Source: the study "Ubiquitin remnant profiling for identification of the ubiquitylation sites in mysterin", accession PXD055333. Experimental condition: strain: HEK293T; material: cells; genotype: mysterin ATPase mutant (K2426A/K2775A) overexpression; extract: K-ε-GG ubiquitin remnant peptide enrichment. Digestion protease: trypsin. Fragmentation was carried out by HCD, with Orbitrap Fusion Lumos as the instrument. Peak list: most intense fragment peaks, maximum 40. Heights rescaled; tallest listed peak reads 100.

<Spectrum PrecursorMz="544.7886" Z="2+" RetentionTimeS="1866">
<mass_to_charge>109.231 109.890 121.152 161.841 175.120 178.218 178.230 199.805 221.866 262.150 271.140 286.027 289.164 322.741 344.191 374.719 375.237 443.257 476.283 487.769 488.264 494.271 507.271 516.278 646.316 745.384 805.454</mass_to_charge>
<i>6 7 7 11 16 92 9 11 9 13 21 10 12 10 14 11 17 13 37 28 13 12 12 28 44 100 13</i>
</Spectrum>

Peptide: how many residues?
8 amino acid residues.

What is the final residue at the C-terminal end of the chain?
R, that is, arginine.

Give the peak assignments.
y1 at 175.120, y2 at 289.164, b2 at 344.191, b3 at 443.257, y7^2 at 494.271, y5 at 646.316, y6 at 745.384

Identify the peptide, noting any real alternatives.
TK[GG]VEEVNR
Probability: 99%
Runners-up: n/a

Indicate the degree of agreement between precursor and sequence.
The calculated m/z equals 544.7884; accordingly, the error equals +0.4 ppm.

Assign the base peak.
The peak at m/z 745.384 is assigned to y6, which represents the last 6 residues (VEEVNR), charge 1+.